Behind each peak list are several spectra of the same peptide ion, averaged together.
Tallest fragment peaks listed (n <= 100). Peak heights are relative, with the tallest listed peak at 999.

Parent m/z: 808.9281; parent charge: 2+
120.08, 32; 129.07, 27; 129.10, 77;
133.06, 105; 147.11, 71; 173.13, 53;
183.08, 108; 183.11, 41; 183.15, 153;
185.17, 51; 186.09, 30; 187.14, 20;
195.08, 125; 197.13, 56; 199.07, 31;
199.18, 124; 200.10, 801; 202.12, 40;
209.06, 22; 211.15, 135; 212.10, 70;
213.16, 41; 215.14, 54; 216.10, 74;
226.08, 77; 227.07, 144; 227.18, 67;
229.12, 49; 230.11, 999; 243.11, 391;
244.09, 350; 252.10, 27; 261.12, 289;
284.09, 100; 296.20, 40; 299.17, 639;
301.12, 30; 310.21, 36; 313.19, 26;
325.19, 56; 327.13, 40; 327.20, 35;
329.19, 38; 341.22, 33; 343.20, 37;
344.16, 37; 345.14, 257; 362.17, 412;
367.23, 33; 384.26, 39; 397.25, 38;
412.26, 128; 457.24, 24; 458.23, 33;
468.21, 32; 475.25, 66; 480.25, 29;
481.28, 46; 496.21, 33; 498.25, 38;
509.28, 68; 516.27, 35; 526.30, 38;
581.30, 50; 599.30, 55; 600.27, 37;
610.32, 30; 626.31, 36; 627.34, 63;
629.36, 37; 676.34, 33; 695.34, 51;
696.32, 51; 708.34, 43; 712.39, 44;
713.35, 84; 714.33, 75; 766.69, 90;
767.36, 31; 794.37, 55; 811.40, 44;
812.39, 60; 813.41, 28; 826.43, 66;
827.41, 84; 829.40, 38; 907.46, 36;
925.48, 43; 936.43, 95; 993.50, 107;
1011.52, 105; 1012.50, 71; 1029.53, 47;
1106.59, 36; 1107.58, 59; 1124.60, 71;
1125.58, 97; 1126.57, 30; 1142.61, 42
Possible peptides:
- AQVINTN[Deamidated]SLSLITQN, 95%
Modified residues: deamidation on N7
Theoretical neutral mass: 1615.8417 Da
Share of listed intensity explained: 68%
Species: Escherichia coli
Peak identities:
- y1, 133.06
- b2-NH3, 183.08
- int VI-CO, 185.17
- int IT-CO, 187.14
- int IT-H2O, 197.13
- int LI-CO, 199.18
- b2, 200.10
- int TQ-CO, 202.12
- int TQ-H2O, 212.10
- int VI, 213.16
- int IT, 215.14
- int NT, 216.10
- int LI, 227.18
- int TQ, 230.11
- y2-H2O, 243.11
- y2-NH3, 244.09
- y2, 261.12
- b3, 299.17
- int ITQ-H2O, 325.19
- int VIN, 327.20
- int INT, 329.19
- int QVI, 341.22
- int ITQ, 343.20
- y3-H2O, 344.16
- y3-NH3, 345.14
- y3, 362.17
- a4, 384.26
- b4, 412.26
- y4-H2O, 457.24
- y4-NH3, 458.23
- y4, 475.25
- b5-NH3, 509.28
- b5, 526.30
- b6-NH3, 610.32
- b6, 627.34
- b8-H2O, 811.40
- b8-NH3, 812.39
- b8, 829.40
- b10-H2O, 1011.52
- b10-NH3, 1012.50
- b10, 1029.53
- b11-H2O, 1124.60
- b11-NH3, 1125.58
- b11-NH3 isotope, 1126.57
- b11, 1142.61

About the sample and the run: Species sampled: Escherichia coli. Ion dissociation was performed by HCD.